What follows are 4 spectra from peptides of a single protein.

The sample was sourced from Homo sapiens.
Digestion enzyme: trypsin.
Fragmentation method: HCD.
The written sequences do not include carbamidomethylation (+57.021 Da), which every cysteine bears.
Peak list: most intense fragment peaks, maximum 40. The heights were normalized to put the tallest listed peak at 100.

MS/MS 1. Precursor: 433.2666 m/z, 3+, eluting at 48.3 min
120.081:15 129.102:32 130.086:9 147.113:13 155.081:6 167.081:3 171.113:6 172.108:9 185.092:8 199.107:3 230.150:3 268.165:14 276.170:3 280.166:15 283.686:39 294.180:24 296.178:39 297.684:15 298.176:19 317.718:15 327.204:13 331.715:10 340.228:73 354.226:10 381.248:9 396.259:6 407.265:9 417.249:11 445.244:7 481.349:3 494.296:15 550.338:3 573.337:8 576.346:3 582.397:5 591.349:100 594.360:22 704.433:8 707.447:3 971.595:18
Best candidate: PTKPGLLPSLFK
ID confidence: near certain
Peak assignments:
mz,ion
591.35,y5
296.18,y5(2+)
129.10,y1-H2O
294.18,y2
594.36,b6
298.18,int(LPS)
971.60,y9
280.17,int(LPS-H2O)
297.68,b6(2+)
120.08,F immonium
494.30,y4
268.17,int(PGL)
327.20,b3
147.11,y1
354.23,b7(2+)
381.25,int(PGLL)
130.09,y1-NH3
407.27,y3
573.34,y5-H2O
185.09,int(PS)
704.43,y6
445.24,int(PSLF)
396.26,int(KPGL)
171.11,a2
155.08,int(PG)
230.15,int(TK)
199.11,b2
576.35,b11(2+)
707.45,b7
167.08,int(PS-H2O)
276.17,y2-H2O

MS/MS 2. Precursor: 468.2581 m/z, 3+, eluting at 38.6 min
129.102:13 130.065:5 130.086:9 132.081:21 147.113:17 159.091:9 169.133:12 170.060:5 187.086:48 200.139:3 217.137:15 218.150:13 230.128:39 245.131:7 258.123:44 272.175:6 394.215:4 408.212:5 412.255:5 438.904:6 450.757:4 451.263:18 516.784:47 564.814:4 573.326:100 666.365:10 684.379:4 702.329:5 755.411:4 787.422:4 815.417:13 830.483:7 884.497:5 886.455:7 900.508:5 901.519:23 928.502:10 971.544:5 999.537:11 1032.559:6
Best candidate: AWLMASRQQLAK
ID confidence: near certain
Peak assignments:
mz,ion
573.33,y10(2+)
516.78,y9(2+)
258.12,b2
230.13,a2
901.52,y8
451.26,y8(2+)
147.11,y1
217.14,int(LM-CO)
129.10,y1-H2O
218.15,y2
666.37,y11(2+)
130.09,y1-NH3
159.09,W immonium
245.13,int(LM)
830.48,y7
1032.56,y9
884.50,y8-NH3
564.81,y10-NH3(2+)
200.14,y2-H2O

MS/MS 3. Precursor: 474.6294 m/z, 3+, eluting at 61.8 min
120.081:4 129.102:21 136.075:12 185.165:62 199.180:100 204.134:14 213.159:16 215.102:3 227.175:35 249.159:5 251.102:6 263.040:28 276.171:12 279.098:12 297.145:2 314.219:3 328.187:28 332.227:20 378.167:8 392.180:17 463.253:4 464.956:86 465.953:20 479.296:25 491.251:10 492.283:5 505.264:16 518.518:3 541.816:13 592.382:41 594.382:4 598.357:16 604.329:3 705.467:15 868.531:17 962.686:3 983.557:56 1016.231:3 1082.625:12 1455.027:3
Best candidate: LILVDYILFKGK
ID confidence: near certain
Peak assignments:
mz,ion
199.18,a2
185.17,int(LV-CO)
983.56,y8
592.38,y5
227.18,b2
328.19,int(LVD)
479.30,y4
129.10,y1-H2O
332.23,y3
868.53,y7
392.18,int(DYI)
505.26,int(DYIL)
213.16,int(LV)
598.36,y10(2+)
705.47,y6
204.13,y2
541.82,y9(2+)
1082.63,y9
279.10,int(DY)
136.08,Y immonium
276.17,int(FK)
491.25,int(LVDY)
378.17,int(VDY)
251.10,int(DY-CO)
492.28,y8(2+)
120.08,F immonium
215.10,int(VD)
314.22,y3-H2O

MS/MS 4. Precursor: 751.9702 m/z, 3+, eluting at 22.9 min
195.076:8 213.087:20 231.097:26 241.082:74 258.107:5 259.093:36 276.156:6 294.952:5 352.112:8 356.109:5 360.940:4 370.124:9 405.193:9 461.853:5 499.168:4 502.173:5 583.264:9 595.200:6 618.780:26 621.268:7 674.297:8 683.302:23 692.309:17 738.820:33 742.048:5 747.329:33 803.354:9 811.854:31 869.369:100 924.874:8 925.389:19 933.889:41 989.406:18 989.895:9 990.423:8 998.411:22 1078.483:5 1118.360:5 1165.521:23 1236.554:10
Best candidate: EEEEDEQEASEEKASEEEK
ID confidence: near certain
Peak assignments:
mz,ion
869.37,y15(2+)
241.08,b2-H2O
933.89,y16(2+)
259.09,b2
747.33,y13(2+)
738.82,y13-NH3(2+)
811.85,y14(2+)
618.78,y11(2+)
231.10,a2
683.30,y12(2+)
1165.52,y10
998.41,y17(2+)
989.41,y17-H2O(2+)
692.31,y6
1236.55,y11
583.26,y10(2+)
370.12,b3-H2O
405.19,y3
924.87,y16-H2O(2+)
674.30,y6-H2O
621.27,y5
276.16,y2
1078.48,y9
258.11,int(EQ)
499.17,b4-H2O

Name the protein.
Protein Z-dependent protease inhibitor (SERPINA10, Q9UK55).

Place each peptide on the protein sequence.
EEEEDEQEASEEKASEEEK (47-65), AWLMASRQQLAK (66-77), PTKPGLLPSLFK (135-146), LILVDYILFKGK (230-241).

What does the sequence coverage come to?
55 out of 444 residues (12%).